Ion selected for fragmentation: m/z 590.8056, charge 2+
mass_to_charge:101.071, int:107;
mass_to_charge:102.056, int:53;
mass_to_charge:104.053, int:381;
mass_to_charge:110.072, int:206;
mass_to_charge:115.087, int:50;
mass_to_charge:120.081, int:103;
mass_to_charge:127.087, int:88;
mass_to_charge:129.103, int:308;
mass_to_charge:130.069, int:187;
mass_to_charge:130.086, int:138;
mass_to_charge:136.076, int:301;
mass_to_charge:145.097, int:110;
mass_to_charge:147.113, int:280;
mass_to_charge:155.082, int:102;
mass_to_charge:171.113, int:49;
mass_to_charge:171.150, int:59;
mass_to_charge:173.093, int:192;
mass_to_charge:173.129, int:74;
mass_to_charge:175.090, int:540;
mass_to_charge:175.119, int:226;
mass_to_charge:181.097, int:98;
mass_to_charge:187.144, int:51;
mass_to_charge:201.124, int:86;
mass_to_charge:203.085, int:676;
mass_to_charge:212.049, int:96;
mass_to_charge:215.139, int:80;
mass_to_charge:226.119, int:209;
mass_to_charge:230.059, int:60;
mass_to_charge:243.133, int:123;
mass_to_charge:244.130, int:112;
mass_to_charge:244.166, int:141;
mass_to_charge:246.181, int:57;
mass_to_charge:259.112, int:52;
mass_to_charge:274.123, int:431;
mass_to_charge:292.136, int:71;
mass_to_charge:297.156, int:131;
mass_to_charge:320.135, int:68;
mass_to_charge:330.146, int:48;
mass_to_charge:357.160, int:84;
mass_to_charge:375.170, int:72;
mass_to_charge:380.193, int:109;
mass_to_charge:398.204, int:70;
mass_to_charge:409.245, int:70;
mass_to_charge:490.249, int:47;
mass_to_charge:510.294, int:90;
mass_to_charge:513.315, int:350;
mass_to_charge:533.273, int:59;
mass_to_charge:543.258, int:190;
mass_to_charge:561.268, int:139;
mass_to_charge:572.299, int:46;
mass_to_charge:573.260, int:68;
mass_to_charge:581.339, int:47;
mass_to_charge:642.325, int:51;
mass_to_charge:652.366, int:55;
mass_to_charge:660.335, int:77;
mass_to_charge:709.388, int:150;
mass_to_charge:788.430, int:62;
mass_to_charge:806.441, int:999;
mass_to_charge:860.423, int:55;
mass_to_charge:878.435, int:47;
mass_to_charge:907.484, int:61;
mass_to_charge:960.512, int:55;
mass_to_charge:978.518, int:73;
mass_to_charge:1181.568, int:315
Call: MAATPGAATYVK - firm
Mods: none
Formula: C52H85N13O16S
Precursor mass error: +0.7 ppm
Explained intensity: 63%
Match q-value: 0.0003
Protein match: BRCA2-interacting transcriptional repressor EMSY (EMSY, Q7Z589)
Residues: 522-533
Organism: Homo sapiens
Precursor neutral mass: 1179.597 Da
Order not shown by the fragments: M1-A2
Peak annotations:
ion	m/z
y1	147.11
y2	246.18
y3	409.25
y4	510.29
y6	652.37
y7	709.39
y8	806.44
y9	907.48
y10	978.52
b2	203.09
b3	274.12
b4	375.17
y1-H2O	129.10
y1-NH3	130.09
y8-H2O	788.43
y10-H2O	960.51
b4-H2O	357.16
a2	175.09
PG-CO internal	127.09
AT-CO internal	145.10
PG internal	155.08
AT internal	173.09
PGA internal	226.12
AAT internal	244.13
PGAA internal	297.16
PGAAT internal	398.20
PGAATY internal	561.27
immonium M	104.05
immonium Y	136.08

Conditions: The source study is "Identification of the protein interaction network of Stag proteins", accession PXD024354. Taxonomy: Homo sapiens. Experimental condition: strain: HCT116 RAD21-mAID-mClover OsTIR1; material: chromatin-bound protein immunoprecipitate. The sample was digested using trypsin. The experiment used Q Exactive as its mass spectrometer. Fragments with a clear isotope pattern were recalculated as singly charged ions.